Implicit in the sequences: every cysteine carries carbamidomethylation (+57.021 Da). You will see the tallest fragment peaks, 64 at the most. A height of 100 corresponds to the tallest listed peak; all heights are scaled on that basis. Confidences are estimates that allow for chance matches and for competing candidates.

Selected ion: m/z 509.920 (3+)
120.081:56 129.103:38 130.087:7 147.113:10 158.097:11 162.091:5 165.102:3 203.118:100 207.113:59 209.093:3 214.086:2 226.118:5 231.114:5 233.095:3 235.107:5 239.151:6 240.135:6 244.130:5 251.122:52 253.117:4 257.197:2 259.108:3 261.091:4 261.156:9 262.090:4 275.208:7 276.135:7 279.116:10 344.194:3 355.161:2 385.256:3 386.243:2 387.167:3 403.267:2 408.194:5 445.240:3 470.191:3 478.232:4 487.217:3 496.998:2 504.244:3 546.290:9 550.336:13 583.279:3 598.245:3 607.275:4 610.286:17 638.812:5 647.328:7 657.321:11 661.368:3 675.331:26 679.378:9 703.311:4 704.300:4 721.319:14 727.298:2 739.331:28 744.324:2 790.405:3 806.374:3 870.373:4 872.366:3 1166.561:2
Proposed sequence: SFKDENQEFQKK, 99%
Modified residues: none
Chemical formula: C67H102N18O23
Calculated monoisotopic mass: 1526.7365 Da
Intensity explained: 41%
Bond coverage: 10 of 11
From protein: Guanylate-binding protein 6 (GBP6, Q6ZN66)
Residues: 371-382
Order taken from the database: S1-F2
Fragment ions:
120.081 56 imm(F)
129.103 38 y1-H2O
130.087 7 y1-NH3
147.113 10 y1
158.097 11 unassigned
162.091 5 unassigned
165.102 3 unassigned
203.118 100 unassigned
207.113 59 a2
209.093 3 unassigned
214.086 2 unassigned
226.118 5 unassigned
231.114 5 unassigned
233.095 3 unassigned
235.107 5 b2
239.151 6 unassigned
240.135 6 unassigned
244.130 5 unassigned
251.122 52 unassigned
253.117 4 unassigned
257.197 2 y2-H2O
259.108 3 unassigned
261.091 4 unassigned
261.156 9 unassigned
262.090 4 unassigned
275.208 7 y2
276.135 7 unassigned
279.116 10 unassigned
344.194 3 unassigned
355.161 2 unassigned
385.256 3 y3-H2O
386.243 2 y3-NH3
387.167 3 unassigned
403.267 2 y3
408.194 5 unassigned
445.240 3 unassigned
470.191 3 unassigned
478.232 4 b4
487.217 3 int KDEN
496.998 2 unassigned
504.244 3 p-NH3 3+
546.290 9 unassigned
550.336 13 y4
583.279 3 y9 2+
598.245 3 unassigned
607.275 4 b5
610.286 17 unassigned
638.812 5 y10-NH3 2+
647.328 7 y10 2+
657.321 11 unassigned
661.368 3 y5-H2O
675.331 26 unassigned
679.378 9 y5
703.311 4 b6-H2O
704.300 4 unassigned
721.319 14 b6
727.298 2 unassigned
739.331 28 unassigned
744.324 2 unassigned
790.405 3 y6-NH3
806.374 3 unassigned
870.373 4 unassigned
872.366 3 unassigned
1166.561 2 unassigned

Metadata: Material from Homo sapiens was analysed. The spectra were recorded with HCD fragmentation.